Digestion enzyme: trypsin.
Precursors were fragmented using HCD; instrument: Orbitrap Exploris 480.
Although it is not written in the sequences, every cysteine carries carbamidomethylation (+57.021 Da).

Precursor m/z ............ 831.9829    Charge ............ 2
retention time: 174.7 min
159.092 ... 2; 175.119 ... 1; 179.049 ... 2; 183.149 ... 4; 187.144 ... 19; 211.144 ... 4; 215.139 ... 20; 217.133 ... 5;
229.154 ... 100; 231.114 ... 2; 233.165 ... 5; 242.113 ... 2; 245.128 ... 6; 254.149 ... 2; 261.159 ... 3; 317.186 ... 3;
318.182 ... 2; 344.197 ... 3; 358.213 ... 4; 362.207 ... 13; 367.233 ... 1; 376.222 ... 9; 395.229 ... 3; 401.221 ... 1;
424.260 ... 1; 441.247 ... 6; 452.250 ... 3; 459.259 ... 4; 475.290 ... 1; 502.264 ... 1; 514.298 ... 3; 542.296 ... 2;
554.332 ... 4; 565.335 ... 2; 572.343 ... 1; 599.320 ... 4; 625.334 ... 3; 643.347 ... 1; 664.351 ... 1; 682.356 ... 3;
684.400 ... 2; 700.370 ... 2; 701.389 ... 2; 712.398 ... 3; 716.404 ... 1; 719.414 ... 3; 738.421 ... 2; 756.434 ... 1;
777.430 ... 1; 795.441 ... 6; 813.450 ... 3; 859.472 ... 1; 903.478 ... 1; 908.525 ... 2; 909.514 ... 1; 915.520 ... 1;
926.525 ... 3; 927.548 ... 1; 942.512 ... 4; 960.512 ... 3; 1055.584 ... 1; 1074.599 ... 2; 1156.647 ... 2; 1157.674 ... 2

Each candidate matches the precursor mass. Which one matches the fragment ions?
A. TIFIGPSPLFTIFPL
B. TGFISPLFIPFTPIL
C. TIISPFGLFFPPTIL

A. Per candidate, the matched b and y ions number 7 for A, 2 for B and 2 for C.

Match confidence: 0.99
Identified fragments: 187.144 a2; 211.144 y2-H2O; 215.139 b2; 217.133 int(FP-CO); 229.154 y2; 233.165 int(IF-CO); 242.113 int(GPS); 245.128 int(FP); 261.159 int(IF); 318.182 int(FIG); 344.197 b3-H2O; 358.213 y3-H2O; 362.207 b3; 376.222 y3; 395.229 int(PSPL); 459.259 int(PLFT); 475.290 b4; 514.298 b5-H2O; 542.296 int(PSPLF); 572.343 y5-H2O; 643.347 int(PSPLFT); 719.414 y6-H2O; 795.441 b8-H2O; 813.450 b8; 908.525 b9-H2O; 926.525 b9; 1055.584 b10-H2O; 1156.647 b11-H2O